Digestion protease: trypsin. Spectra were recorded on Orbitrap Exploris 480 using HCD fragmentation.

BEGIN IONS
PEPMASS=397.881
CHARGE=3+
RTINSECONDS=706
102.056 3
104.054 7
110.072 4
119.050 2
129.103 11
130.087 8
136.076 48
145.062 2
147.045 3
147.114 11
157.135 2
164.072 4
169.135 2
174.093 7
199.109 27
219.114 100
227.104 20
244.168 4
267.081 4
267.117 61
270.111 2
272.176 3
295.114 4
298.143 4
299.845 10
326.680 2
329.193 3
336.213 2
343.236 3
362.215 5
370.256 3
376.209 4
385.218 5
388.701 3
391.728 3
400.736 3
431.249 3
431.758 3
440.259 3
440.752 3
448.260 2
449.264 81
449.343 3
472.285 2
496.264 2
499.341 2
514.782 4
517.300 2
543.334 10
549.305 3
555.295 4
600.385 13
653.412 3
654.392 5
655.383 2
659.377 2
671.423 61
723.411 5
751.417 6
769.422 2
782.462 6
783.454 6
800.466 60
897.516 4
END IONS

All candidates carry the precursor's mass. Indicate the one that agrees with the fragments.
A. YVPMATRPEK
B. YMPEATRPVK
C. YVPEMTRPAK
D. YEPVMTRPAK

Selected: B, YMPEATRPVK. Match counts for b and y ions: 2 for A, 12 for B, 2 for C and 2 for D.

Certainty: confident, 99%
Peaks accounted for: 102.056 imm(E), 104.054 imm(M), 129.103 y1-H2O, 130.087 y1-NH3, 136.076 imm(Y), 147.114 y1, 199.109 int. PE-CO, 227.104 int. PE, 267.117 a2, 295.114 b2, 298.143 int. PEA, 299.845 y8 3+, 329.193 int. ATR, 336.213 y6 2+, 343.236 y3, 391.728 y7-H2O 2+, 400.736 y7 2+, 440.259 y8-H2O 2+, 440.752 y8-NH3 2+, 449.264 y8 2+, 499.341 y4, 514.782 y9 2+, 555.295 int. PEATR, 600.385 y5, 653.412 y6-H2O, 654.392 y6-NH3, 671.423 y6, 782.462 y7-H2O, 800.466 y7, 897.516 y8